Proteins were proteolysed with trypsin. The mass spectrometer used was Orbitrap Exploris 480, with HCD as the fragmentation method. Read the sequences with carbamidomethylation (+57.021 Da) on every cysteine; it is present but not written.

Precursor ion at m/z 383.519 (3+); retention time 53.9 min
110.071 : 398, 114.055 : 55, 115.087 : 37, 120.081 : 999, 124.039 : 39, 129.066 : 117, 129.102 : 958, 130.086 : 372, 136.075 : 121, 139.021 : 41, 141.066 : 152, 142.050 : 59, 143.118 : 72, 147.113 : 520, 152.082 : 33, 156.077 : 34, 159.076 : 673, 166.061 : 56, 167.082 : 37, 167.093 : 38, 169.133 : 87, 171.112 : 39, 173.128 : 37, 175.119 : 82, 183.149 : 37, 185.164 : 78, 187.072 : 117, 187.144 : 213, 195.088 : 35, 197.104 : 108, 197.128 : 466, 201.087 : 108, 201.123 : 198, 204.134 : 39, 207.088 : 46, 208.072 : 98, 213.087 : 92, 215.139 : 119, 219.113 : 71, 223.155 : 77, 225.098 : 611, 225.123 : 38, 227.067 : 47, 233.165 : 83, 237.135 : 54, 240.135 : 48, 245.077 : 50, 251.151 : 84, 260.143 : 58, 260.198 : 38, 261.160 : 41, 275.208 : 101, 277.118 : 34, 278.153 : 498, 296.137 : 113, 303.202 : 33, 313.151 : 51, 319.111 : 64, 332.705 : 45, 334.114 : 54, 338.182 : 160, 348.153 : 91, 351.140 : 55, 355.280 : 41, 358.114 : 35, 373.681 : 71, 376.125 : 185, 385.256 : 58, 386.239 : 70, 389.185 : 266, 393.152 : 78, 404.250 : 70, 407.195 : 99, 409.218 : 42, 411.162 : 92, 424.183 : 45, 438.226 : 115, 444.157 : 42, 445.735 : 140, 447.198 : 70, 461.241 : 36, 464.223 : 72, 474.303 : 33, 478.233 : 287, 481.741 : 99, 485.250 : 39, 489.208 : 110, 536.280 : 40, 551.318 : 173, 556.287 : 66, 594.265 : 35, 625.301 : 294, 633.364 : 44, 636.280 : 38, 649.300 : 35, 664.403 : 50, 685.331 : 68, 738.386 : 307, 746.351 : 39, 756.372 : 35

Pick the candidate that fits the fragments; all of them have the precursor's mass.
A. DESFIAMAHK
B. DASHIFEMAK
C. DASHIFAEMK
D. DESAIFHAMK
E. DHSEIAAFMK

C. How many b and y ions match? 3 for A, 9 for B, 11 for C, 4 for D and 2 for E.

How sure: confident, 99%
Fragment assignments:
147.113	y1+ +K
278.153	y2+ +M
407.195	y3+ +E
478.233	y4+ +A
625.301	y5+ +F
313.151	y5++
738.386	y6+ +I
438.226	y7++ +H
481.741	y8++ +S
187.072	b2+ +DA
411.162	b4+ +SH
129.102	y1-H2O+
130.086	y1-NH3+
260.143	y2-H2O+
389.185	y3-H2O+
393.152	b4-H2O+
159.076	a2+
197.104	internal SH-CO
201.087	internal AE
207.088	internal SH-H2O
219.113	internal FA
223.155	internal HI-CO
225.098	internal SH
233.165	internal IF-CO
251.151	internal HI
261.160	internal IF
296.137	internal ASH
338.182	internal SHI
348.153	internal FAE
409.218	internal ASHI
461.241	internal IFAE
485.250	internal SHIF
110.071	imm(H)
120.081	imm(F)